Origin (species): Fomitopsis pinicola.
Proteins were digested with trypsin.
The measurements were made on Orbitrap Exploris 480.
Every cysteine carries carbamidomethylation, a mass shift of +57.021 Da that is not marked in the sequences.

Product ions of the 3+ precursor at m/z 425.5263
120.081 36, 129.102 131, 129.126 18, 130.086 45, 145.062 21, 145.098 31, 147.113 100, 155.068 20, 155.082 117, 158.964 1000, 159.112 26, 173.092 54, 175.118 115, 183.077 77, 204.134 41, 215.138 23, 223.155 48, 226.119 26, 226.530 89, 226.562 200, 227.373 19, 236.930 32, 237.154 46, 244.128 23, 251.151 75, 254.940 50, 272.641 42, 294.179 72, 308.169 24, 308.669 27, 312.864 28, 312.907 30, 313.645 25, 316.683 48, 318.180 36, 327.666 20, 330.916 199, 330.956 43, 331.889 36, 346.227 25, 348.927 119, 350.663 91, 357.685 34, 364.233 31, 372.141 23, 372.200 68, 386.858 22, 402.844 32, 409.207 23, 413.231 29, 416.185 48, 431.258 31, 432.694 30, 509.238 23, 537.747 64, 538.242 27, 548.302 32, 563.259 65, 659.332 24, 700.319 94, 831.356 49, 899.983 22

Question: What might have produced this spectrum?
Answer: EAGSVMHEQMR - 0.99

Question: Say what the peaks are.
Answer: 173.09 (a2) | 175.12 (y1) | 183.08 (b2-H2O) | 350.66 (y5 2+) | 416.19 (y6 2+) | 509.24 (y8 2+) | 537.75 (y9 2+) | 563.26 (y4) | 700.32 (y5) | 831.36 (y6)

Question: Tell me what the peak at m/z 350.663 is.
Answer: Assignment for m/z 350.663: y5 2+, i.e. the last 5 residues (HEQMR), charge 2+.

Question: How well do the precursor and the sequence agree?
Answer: Error in ppm: +2.1 (calculated m/z 425.5254).